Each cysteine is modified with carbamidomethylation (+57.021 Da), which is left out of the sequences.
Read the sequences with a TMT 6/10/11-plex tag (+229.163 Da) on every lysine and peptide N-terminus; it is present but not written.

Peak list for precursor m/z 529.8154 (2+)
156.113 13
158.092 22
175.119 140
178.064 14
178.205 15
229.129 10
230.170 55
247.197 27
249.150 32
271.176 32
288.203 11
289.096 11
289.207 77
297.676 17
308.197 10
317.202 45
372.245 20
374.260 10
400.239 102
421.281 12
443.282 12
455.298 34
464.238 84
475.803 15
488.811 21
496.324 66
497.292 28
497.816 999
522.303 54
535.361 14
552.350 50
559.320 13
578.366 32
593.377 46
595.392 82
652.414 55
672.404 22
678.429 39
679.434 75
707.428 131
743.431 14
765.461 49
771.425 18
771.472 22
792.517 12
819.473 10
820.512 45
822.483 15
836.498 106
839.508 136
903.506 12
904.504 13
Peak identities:
175.119 y1
288.203 y2
595.392 y5
464.238 b2
771.425 b5
158.092 y1-NH3
271.176 y2-NH3
578.366 y5-NH3
400.239 b2-CH4SO
497.292 b3-CH4SO
707.428 b5-CH4SO
820.512 b6-CH4SO
743.431 a5
497.816 p-CH4SO 2+
230.170 whole tag
Top hit: M(+15.99)SPLPLR (confidence 90%)
Modified residues: oxidation on M1
Precursor error: +0.5 ppm
Bonds covered: 3 of 6

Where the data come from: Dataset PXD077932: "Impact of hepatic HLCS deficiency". The specimen is from Mus musculus. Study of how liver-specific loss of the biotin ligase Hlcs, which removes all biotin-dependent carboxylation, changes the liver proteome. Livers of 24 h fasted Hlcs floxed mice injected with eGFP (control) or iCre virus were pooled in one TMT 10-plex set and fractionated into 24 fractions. The enzyme used for digestion was trypsin. MS/MS on Orbitrap Fusion Lumos, fragmentation by HCD.